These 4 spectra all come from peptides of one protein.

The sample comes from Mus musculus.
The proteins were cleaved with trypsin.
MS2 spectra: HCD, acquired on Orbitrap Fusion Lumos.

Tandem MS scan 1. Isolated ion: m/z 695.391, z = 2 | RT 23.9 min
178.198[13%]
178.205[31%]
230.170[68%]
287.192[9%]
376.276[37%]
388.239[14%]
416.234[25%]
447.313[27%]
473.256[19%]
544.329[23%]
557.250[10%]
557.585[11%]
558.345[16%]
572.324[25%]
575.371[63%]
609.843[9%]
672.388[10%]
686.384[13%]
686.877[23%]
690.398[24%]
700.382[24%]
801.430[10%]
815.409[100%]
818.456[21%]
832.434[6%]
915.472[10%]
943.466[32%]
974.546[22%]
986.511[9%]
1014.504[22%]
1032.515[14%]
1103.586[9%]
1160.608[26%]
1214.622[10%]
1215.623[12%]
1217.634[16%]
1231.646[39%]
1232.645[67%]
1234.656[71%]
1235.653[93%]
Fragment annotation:
- 376.276: y1 +K[TMT6plex]
- 447.313: y2 +A
- 575.371: y3 +Q
- 690.398: y4 +N[Deamidated]
- 818.456: y5 +Q
- 974.546: y7 +GV
- 1103.586: y8 +E
- 287.192: b1 +[TMT6plex]-G
- 416.234: b2 +E
- 473.256: b3 +G
- 572.324: b4 +V
- 700.382: b5 +Q
- 815.409: b6 +N[Deamidated]
- 943.466: b7 +Q
- 1014.504: b8 +A
- 558.345: y3-NH3
- 672.388: y4-H2O
- 801.430: y5-NH3
- 388.239: a2
- 544.329: a4
- 915.472: a7
- 986.511: a8
- 686.384: p-H2O++
- 686.877: p-NH3++
- 230.170: cleaved tag
Possible peptides: {"[TMT6plex]-GEGVQN[Deamidated]QAK[TMT6plex]": "confident, 99%"}

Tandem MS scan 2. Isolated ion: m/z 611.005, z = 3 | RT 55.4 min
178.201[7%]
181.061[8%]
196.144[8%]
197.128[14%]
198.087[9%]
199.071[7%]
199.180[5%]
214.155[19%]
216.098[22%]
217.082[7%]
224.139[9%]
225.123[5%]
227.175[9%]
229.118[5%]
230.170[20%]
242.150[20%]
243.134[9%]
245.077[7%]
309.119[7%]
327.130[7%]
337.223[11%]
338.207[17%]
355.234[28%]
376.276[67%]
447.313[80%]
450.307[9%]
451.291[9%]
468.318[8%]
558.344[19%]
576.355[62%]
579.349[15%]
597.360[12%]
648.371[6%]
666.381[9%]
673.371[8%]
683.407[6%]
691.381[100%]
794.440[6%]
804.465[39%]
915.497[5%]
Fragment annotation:
- 376.276: y1 +K[TMT6plex]
- 447.313: y2 +A
- 576.355: y3 +E
- 691.381: y4 +D
- 804.465: y5 +L
- 242.150: b2 +QL
- 355.234: b3 +L
- 468.318: b4 +L
- 597.360: b5 +E
- 558.344: y3-H2O
- 673.371: y4-H2O
- 915.497: y6-NH3
- 224.139: b2-H2O
- 225.123: b2-NH3
- 337.223: b3-H2O
- 338.207: b3-NH3
- 450.307: b4-H2O
- 451.291: b4-NH3
- 579.349: b5-H2O
- 666.381: b6-H2O
- 794.440: b7-H2O
- 214.155: a2
- 198.087: internal-SQ-H2O
- 199.071: internal-ES-H2O
- 199.180: internal-LL-CO
- 216.098: internal-SQ
- 217.082: internal-ES
- 227.175: internal-LL
- 229.118: internal-LD
- 243.134: internal-LE
- 245.077: internal-DE
- 230.170: cleaved tag
Possible peptides: {"QLLLESQSQLDEAK[TMT6plex]": "confident, 99%"}

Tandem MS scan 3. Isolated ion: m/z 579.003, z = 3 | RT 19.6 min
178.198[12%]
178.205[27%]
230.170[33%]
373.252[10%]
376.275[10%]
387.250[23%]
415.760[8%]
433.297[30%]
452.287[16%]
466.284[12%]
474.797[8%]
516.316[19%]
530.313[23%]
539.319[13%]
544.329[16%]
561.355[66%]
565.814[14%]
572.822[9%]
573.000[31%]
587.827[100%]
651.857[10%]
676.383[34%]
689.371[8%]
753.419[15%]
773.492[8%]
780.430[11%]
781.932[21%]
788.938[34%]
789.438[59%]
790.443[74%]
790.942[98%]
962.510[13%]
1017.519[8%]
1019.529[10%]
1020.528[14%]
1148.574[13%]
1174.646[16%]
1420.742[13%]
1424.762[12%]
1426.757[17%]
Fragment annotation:
- 376.275: y1 +K[TMT6plex]
- 433.297: y2 +G
- 561.355: y3 +Q
- 676.383: y4 +N[Deamidated]
- 962.510: y7 +GTQ
- 1148.574: y9 +GE
- 773.492: b3 +[TMT6plex]-K[TMT6plex]GE
- 387.250: b3++
- 415.760: b4++ +G
- 466.284: b5++ +T
- 530.313: b6++ +Q
- 1174.646: b7 +N[Deamidated]
- 587.827: b7++
- 651.857: b8++ +Q
- 544.329: y3-NH3
- 573.000: p-H2O+++
- 230.170: cleaved tag
Possible peptides: {"[TMT6plex]-K[TMT6plex]GEGTQN[Deamidated]QGK[TMT6plex]": "confident, 99%"}

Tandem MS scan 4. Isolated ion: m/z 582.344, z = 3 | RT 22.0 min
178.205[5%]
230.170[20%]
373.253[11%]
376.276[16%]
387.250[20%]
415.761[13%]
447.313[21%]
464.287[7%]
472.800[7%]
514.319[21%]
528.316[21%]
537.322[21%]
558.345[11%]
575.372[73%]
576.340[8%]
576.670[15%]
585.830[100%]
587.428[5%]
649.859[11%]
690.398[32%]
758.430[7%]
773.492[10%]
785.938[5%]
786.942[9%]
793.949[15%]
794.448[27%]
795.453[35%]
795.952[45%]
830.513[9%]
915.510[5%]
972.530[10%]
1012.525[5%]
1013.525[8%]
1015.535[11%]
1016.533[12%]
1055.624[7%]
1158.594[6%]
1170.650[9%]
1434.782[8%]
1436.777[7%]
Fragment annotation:
- 376.276: y1 +K[TMT6plex]
- 447.313: y2 +A
- 575.372: y3 +Q
- 690.398: y4 +N[Deamidated]
- 915.510: y6 +PQ
- 972.530: y7 +G
- 1158.594: y9 +GE
- 587.428: b1 +[TMT6plex]-K[TMT6plex]
- 773.492: b3 +GE
- 387.250: b3++
- 830.513: b4 +G
- 415.761: b4++
- 464.287: b5++ +P
- 1055.624: b6 +Q
- 528.316: b6++
- 1170.650: b7 +N[Deamidated]
- 585.830: b7++
- 649.859: b8++ +Q
- 558.345: y3-NH3
- 576.340: p-H2O+++
- 576.670: p-NH3+++
- 230.170: cleaved tag
Possible peptides: {"[TMT6plex]-K[TMT6plex]GEGPQN[Deamidated]QAK[TMT6plex]": "confident, 99%"}

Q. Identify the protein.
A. Ribosome-binding protein 1 (Rrbp1, Q99PL5).